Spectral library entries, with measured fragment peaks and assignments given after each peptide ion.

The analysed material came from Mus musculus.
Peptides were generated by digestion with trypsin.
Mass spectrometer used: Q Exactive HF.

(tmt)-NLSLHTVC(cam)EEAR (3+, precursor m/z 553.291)
102.056	6	immonium E
110.072	100	immonium H
112.088	4	immonium R-17
115.087	3	?
116.071	4	?
120.081	11	?
133.044	5	immonium C(cam)
136.076	9	?
158.093	12	y1-17
173.129	4	?
175.119	23	y1
176.160	2	?
188.160	3	?
213.087	2	?
221.104	3	internal HT-18
229.130	4	y2-17
230.171	34	tag ion
239.114	3	internal HT
246.156	16	y2
262.087	2	internal C(cam)E-28
262.661	3	?
276.659	3	?
290.081	6	internal C(cam)E
292.178	2	?
316.218	2	a1
318.178	3	?
331.218	3	?
344.214	15	b1
375.199	4	y3
376.276	18	?
383.742	3	?
397.740	4	b5^2+
414.698	2	?
415.250	3	?
419.124	5	internal C(cam)EE
425.261	2	?
429.303	6	a2
439.260	5	b6-18^2+
444.303	2	?
448.265	3	b6^2+
457.298	20	b2
463.309	4	?
474.796	8	?
475.345	2	?
501.323	4	?
504.242	3	y4
504.336	2	?
516.336	6	a3
526.320	12	b3-18
544.330	50	b3
592.330	4	?
629.420	11	a4
630.366	3	?
639.404	8	b4-18
647.250	3	y5-17
657.415	27	b4
663.344	3	?
664.274	14	y5
763.342	13	y6
820.364	2	?
864.390	16	y7
874.378	4	?
948.501	2	?
1001.451	3	y8
Reliability: 99%

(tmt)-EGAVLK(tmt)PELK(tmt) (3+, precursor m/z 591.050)
102.055	4	immonium E
110.072	22	?
120.081	2	?
136.076	4	?
158.129	2	?
173.150	7	?
175.119	2	?
175.157	3	?
176.160	6	?
186.153	5	?
188.160	11	?
199.108	2	?
211.653	3	?
217.134	2	?
230.170	100	tag ion
245.129	2	?
280.194	3	?
313.243	2	?
330.269	2	?
331.218	11	a1
340.186	2	internal PEL
345.156	11	?
359.214	15	b1
373.151	5	?
376.276	25	y1
386.261	5	?
416.235	8	b2
433.297	7	?
459.278	10	a3
487.272	27	b3
489.360	18	y2
514.849	8	?
528.845	15	b6^2+
536.860	3	y5^2+
547.383	2	?
558.344	9	a4
559.336	2	?
560.342	2	?
561.338	3	?
586.341	29	b4
593.401	5	y6^2+
618.403	5	y3
627.895	3	?
641.893	7	b8^2+
642.935	5	y7^2+
647.430	2	?
698.434	2	b9^2+
699.424	23	b5
707.446	2	?
715.457	61	y4
771.489	2	?
799.506	2	?
807.007	9	?
807.508	25	?
898.555	6	?
899.555	12	?
902.571	8	?
918.598	2	?
1028.683	2	?
1072.705	4	y5
1454.870	5	?
1456.871	5	?
1460.893	2	?
1462.896	4	?
Reliability: 99%

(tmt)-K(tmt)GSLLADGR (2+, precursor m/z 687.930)
110.072	5	?
112.087	7	immonium R-17
115.087	4	?
116.071	5	?
158.093	13	y1-17
173.150	6	?
175.119	28	y1
175.157	6	?
176.160	7	?
186.153	5	?
188.160	9	?
212.104	5	?
215.114	5	y2-17
229.167	4	?
230.171	100	tag ion
232.141	82	y2
248.181	5	?
254.114	4	?
272.138	4	?
273.213	5	?
289.162	15	?
301.244	5	?
315.259	10	?
331.217	4	?
343.254	9	?
349.244	6	?
359.213	4	?
366.245	6	?
376.276	15	?
377.239	11	?
408.789	7	?
422.787	8	b4^2+
465.333	4	?
472.308	5	?
473.330	8	?
477.324	4	?
479.329	5	b5^2+
489.360	5	?
559.437	4	a1
572.361	10	b7^2+
587.430	8	b1
605.363	4	?
624.394	7	?
630.330	9	?
679.417	6	p-17^2+
700.352	5	?
729.401	5	?
730.404	5	?
731.482	4	b3
788.429	5	y8
799.423	5	?
844.567	6	b4
957.653	5	b5
986.589	6	?
1143.715	18	b7
1199.708	5	?
1200.704	7	?
1202.717	5	?
1216.726	11	?
1217.587	5	?
1217.728	23	?
1218.584	6	?
1220.589	5	?
1220.727	13	?
Reliability: 99%